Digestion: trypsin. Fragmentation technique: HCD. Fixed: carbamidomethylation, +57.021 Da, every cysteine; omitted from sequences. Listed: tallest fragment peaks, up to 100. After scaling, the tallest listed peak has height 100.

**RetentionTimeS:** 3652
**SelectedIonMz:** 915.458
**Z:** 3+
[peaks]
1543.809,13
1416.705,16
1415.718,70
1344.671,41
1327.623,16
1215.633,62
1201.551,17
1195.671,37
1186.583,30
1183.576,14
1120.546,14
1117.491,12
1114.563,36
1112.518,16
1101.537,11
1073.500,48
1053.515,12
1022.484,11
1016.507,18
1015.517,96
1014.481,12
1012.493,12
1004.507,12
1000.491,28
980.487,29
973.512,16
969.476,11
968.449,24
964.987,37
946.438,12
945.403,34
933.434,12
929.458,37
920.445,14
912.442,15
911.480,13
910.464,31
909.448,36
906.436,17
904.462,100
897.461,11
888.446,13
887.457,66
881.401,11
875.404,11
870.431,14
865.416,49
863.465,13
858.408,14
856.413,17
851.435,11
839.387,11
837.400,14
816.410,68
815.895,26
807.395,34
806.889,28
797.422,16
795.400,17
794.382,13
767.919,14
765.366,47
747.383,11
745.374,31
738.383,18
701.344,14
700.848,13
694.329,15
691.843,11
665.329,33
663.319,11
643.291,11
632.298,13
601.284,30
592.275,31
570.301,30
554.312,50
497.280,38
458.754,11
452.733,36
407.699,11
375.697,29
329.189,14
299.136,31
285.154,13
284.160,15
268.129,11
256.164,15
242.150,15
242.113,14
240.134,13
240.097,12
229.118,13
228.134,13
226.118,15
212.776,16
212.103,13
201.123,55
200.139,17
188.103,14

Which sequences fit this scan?
* ARSWAEDEKQKAETVQAALEEAQR: confident

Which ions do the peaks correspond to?
internal-KA 200.139, internal-TV 201.123, internal-VQ 228.134, internal-AAL 256.164, b10-H2O++ 592.275, b10++ 601.284, y5 632.298, b11++ 665.329, b12-H2O++ 691.843, b12++ 700.848, b6 701.344, y6 745.374, b13++ 765.366, b14-H2O++ 806.889, b14-NH3++ 807.395, b14++ 815.895, y7 816.410, b15-H2O++ 856.413, b15++ 865.416, y8-NH3 870.431, y8 887.457, parent-H2O+++ 909.448, b16-H2O++ 920.445, b16++ 929.458, b8 945.403, b17++ 964.987, b18++ 1000.491, y9 1015.517, b9 1073.500, y10 1114.563, b10 1201.551, y11 1215.633, y12-NH3 1327.623, y12 1344.671, y13 1415.718, y14 1543.809